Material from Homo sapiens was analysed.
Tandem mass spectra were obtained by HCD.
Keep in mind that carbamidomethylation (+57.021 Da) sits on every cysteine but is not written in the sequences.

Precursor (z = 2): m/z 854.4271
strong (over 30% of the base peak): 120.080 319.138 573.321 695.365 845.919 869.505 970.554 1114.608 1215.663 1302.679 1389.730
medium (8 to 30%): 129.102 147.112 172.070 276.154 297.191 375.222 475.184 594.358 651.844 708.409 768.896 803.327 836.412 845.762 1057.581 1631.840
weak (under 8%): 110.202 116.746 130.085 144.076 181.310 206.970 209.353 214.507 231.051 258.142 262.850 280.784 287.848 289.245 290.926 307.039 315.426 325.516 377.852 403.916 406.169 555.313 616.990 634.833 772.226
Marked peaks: 147.112 (y(1) +K); 276.154 (y(2) +E); 375.222 (y(3) +V); 573.321 (y(5) +PT); 869.505 (y(8) +PAK); 970.554 (y(9) +T); 1057.581 (y(10) +S); 1114.608 (y(11) +G); 1215.663 (y(12) +T); 1302.679 (y(13) +S); 651.844 (y(13)^2); 1389.730 (y(14) +S); 695.365 (y(14)^2); 768.896 (y(15)^2 +F); 172.070 (b(2) +NG); 319.138 (b(3) +F); 406.169 (b(4) +S); 129.102 (y(1)-H2O); 130.085 (y(1)-NH3); 258.142 (y(2)-H2O); 555.313 (y(5)-H2O); 475.184 (b(5)-H2O); 144.076 (a(2)); 845.919 (prec-NH3^2); 297.191 (int. PAK); 594.358 (int. PAKPTV); 120.080 (immonium F)
Best match: NGFSSTGSTPAKPTVEK - secure, 99%
Molecular formula: C73H118N20O27 | Calculated mass: 1706.8475 Da | Error: -4.6 ppm | Matched intensity: 83% | From protein: m7GpppN-mRNA hydrolase (DCP2, Q8IU60) | Protein positions: 251-267 | Neutral mass: 1706.840 Da | Order not shown by the fragments: N1-G2, P10-K12, P13-T14